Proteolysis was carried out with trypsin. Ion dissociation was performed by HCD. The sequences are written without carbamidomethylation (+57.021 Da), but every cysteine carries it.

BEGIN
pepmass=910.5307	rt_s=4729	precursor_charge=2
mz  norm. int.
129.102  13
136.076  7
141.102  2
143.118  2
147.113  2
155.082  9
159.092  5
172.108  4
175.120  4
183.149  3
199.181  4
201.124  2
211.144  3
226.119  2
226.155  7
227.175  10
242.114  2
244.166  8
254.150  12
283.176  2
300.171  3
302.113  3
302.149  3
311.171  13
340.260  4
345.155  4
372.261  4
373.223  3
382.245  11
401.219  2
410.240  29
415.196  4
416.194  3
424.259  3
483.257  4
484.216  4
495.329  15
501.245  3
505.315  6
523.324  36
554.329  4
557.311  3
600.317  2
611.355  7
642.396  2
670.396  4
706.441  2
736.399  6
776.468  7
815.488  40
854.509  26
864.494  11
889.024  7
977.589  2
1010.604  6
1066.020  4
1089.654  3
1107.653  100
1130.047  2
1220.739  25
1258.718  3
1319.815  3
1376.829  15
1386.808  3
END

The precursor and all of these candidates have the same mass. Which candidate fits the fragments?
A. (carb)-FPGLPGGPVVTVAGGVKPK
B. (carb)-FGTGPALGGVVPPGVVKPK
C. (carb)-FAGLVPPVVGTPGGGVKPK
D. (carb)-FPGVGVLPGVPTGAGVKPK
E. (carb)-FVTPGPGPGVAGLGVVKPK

The peptide is (carb)-FPGVGVLPGVPTGAGVKPK (D). b and y ions matched: 5 for A, 4 for B, 5 for C, 14 for D and 4 for E.

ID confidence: 99%
Identified fragments:
1107.653: y12
815.488: y18^2
523.324: internal PGVGVL
410.240: internal PGVGV
854.509: y9
1220.739: y13
1376.829: y15
311.171: internal PGVG
129.102: y1-H2O
254.150: internal PGV
382.245: internal GVKP
155.082: internal PG
244.166: y2
226.155: y2-H2O
1010.604: y11
345.155: b3
483.257: internal PTGAGV
372.261: y3
554.329: y12^2
501.245: b5
1319.815: y14
183.149: internal LP-CO
211.144: internal LP
147.113: y1
600.317: b6